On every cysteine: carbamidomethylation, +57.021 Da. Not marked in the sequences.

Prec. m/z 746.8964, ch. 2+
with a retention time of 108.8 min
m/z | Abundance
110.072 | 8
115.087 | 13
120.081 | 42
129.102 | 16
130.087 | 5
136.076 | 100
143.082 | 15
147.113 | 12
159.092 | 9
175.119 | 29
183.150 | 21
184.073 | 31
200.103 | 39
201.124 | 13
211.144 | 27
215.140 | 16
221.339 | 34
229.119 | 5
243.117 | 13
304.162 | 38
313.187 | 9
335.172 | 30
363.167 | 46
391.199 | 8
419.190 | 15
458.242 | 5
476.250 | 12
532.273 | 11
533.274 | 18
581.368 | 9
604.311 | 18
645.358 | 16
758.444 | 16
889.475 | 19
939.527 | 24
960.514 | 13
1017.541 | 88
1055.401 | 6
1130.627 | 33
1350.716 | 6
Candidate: [+43.0058]-VGYLGAMLLLDER
Confidence: 99%
PTMs: carbamylation on the N-terminus
Mass error: +1.8 ppm
Precursor neutral mass: 1491.778 Da
Residues the ladder does not order: none
Interpreted peaks: Y immonium (136.076), y9 (1017.541), b3 (363.167), b2 (200.103), y2 (304.162), y10 (1130.627), a3 (335.172), y1 (175.119), y7 (889.475), b6 (604.311), b5 (533.274), y5 (645.358), y6 (758.444), b1 (143.082), y3 (419.190), int LD-CO (201.124), a1 (115.087), y8 (960.514), b4 (476.250), y4 (532.273), int GYLG (391.199), y12 (1350.716), b4-H2O (458.242), int LD (229.119)

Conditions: Species: Homo sapiens. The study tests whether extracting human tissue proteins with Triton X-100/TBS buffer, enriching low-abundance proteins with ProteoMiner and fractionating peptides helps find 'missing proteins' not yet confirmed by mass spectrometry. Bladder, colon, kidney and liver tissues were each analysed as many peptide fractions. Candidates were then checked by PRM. The sample: material: bladder tissue; method: LC-MS/MS, Q Exactive HF. Proteins were cut into peptides with trypsin. Frag. method: HCD.